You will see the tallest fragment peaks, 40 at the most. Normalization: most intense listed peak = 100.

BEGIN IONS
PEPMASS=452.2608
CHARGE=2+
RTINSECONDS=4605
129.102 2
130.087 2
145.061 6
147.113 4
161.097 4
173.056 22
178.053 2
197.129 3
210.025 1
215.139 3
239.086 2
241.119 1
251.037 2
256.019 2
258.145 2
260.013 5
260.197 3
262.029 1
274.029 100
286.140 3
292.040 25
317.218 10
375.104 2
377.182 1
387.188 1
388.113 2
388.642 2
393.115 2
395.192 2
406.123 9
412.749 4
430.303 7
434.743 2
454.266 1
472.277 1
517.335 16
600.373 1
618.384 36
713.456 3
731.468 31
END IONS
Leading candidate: [Carbamyl]-ELTSLGLK (probable, 90%)
Modifications: carbamylation on the N-terminus; Formula: C39H70N10O14; Precursor error: -0.3 ppm; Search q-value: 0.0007; Protein match: Large ribosomal subunit protein bL12 (rplL, Q3ZXY0); Protein positions: 77-84; Protein's organism: Dehalococcoides mccartyi; Observed mass: 902.507 Da; Stretches of unproven order: none
Annotation: {"129.102": "y1-18", "130.087": "y1-17", "145.061": "a1", "147.113": "y1", "173.056": "b1", "197.129": "internal LT-18", "215.139": "internal LT", "258.145": "a2", "260.197": "y2", "286.140": "b2", "317.218": "y3", "387.188": "b3", "430.303": "y4", "517.335": "y5", "600.373": "y6-18", "618.384": "y6", "713.456": "y7-18", "731.468": "y7"}

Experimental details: The sample was sourced from Dehalococcoides mccartyi CBDB1. Recorded for this sample: strain: CBDB1; material: cells; medium: carbonate-buffered synthetic medium with acetate, hydrogen and 1,2,3-trichlorobenzene. Proteolysis: trypsin.